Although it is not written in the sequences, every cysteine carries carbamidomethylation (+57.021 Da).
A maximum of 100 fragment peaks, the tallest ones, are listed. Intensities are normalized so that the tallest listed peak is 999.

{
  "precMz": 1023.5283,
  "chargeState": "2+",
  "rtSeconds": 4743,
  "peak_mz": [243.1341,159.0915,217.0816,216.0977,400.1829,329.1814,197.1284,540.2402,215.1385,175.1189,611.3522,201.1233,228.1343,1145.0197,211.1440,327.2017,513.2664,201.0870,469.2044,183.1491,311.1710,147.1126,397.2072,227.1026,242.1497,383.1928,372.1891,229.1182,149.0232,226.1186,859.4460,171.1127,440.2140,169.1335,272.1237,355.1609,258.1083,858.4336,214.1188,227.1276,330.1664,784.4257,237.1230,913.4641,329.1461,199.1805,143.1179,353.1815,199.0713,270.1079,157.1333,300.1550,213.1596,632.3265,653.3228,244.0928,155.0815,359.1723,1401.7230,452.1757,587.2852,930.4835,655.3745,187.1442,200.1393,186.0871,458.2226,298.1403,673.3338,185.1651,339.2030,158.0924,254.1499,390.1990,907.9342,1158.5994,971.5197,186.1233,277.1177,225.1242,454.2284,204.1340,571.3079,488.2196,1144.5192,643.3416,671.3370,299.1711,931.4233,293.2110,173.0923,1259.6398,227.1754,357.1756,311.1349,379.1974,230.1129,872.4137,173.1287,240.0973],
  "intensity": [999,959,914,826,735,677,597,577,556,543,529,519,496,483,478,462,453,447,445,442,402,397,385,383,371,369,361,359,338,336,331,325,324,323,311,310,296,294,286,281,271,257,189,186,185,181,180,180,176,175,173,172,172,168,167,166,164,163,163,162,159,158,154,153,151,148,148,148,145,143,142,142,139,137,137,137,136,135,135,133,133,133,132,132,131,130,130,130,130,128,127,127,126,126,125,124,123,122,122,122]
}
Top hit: GAEAALSALEMINVLSQIES
Confidence in the match: fairly confident, 90%
Modified residues: none | Elemental formula: C87H148N22O32S | Theoretical neutral mass: 2045.0351 Da | Precursor mass error: +3.4 ppm | Matched intensity: 16% | Backbone bonds with an ion: 7 of 19 | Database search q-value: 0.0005 | Measured neutral mass: 2045.042 Da | Order taken from the database: G1-E3, S7-A8, M11-S20
Fragment ions: 217.0816 y2-H2O | 230.1129 a3 | 240.0973 b3-H2O | 258.1083 b3 | 311.1349 b4-H2O | 329.1461 b4 | 330.1664 y3-H2O | 372.1891 a5 | 400.1829 b5 | 458.2226 y4-H2O | 513.2664 b6 | 643.3416 a8 | 653.3228 b8-H2O | 671.3370 b8 | 784.4257 b9 | 913.4641 b10

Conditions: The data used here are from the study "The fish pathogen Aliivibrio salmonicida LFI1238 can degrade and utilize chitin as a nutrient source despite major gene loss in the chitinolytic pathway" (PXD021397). In terms of species, the sample is from Aliivibrio salmonicida LFI1238. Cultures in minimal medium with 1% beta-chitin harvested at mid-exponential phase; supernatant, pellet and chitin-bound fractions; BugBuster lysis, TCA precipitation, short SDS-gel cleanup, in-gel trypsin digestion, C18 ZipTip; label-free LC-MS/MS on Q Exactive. Sample conditions: strain: LFI1238; medium: minimal medium with 1% beta-chitin as sole carbon source; time: mid-exponential phase. The sample was digested using trypsin. Setup: Q Exactive, HCD.